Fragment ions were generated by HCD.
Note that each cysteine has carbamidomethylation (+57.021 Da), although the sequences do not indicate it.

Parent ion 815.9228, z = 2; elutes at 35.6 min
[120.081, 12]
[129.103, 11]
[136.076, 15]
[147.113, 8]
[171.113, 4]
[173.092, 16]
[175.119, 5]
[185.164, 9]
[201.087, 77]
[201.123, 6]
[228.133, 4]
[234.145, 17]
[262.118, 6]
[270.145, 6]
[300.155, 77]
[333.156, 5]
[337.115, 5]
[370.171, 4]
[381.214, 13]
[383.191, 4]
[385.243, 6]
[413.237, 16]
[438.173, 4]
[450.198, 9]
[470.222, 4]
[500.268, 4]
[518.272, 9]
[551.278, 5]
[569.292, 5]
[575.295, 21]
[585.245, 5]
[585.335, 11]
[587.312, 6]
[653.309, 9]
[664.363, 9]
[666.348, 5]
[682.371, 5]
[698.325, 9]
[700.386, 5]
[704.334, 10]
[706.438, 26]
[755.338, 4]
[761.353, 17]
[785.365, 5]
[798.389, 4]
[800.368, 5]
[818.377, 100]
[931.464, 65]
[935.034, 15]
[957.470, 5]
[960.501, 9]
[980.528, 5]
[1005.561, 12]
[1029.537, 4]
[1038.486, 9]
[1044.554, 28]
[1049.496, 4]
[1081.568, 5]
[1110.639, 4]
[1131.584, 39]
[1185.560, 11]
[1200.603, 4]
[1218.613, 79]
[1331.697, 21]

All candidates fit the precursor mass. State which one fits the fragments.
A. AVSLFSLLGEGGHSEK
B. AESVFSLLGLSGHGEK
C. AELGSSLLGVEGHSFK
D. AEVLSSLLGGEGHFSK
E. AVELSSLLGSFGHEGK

D = AEVLSSLLGGEGHFSK.

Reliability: near certain
What each peak is: 120.081 (imm. F), 129.103 (y1-H2O+), 147.113 (y1+), 171.113 (int(LG)), 173.092 (a2+), 201.087 (b2+), 201.123 (int(LS)), 228.133 (int(LGG)), 234.145 (y2+), 300.155 (b3+), 381.214 (y3+), 385.243 (a4+), 413.237 (b4+), 500.268 (b5+), 518.272 (y4+), 569.292 (b6-H2O+), 575.295 (y5+), 587.312 (b6+), 666.348 (y13++), 682.371 (b7-H2O+), 700.386 (b7+), 704.334 (y6+), 761.353 (y7+), 800.368 (y8-H2O+), 818.377 (y8+), 931.464 (y9+), 1044.554 (y10+), 1131.584 (y11+), 1200.603 (y12-H2O+), 1218.613 (y12+), 1331.697 (y13+)